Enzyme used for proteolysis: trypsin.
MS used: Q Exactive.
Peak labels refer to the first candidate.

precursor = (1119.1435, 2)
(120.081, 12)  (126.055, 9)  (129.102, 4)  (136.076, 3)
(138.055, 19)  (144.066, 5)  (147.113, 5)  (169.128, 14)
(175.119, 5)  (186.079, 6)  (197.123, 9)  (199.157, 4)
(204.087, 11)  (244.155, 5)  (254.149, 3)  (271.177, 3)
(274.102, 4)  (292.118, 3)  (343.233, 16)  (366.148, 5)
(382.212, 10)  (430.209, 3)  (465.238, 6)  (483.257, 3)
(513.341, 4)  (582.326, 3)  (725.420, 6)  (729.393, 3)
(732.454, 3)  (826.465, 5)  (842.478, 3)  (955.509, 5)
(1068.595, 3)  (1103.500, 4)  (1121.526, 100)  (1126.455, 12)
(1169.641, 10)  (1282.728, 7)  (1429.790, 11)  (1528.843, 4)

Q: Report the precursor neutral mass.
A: By the relation M = (m/z − 1.00728) × 2, M is 2236.272 Da.

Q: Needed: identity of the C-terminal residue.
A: Lysine, written K.

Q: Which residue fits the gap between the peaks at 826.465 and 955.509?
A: For a gap of 129.044, the match is glutamate (E), with residue mass 129.043.

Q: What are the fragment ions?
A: 147.113: y1+; 343.233: y3+; 513.341: y5+; 725.420: y7+; 826.465: y8+; 955.509: y9+; 1068.595: y10+; 1169.641: y11+; 1282.728: y12+; 1429.790: y13+; 1528.843: y14+; 129.102: y1-H2O+; 254.149: PVG internal; 483.257: PVGQT internal; 582.326: PVGQTV internal; 120.081: imm. F

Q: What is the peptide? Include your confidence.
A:
#1 LLPVGQTVFITIETPDGIPVK [99%]

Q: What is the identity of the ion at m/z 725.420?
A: That's y7+ at m/z 725.420, in other words the last 7 residues (PDGIPVK), charge 1+.

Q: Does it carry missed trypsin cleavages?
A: None.

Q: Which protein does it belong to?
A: Complement C3 (C3, Q2UVX4, Bos taurus), residues 155 to 175.

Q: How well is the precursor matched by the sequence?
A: The expected m/z is 1119.1432, making the error +0.3 ppm.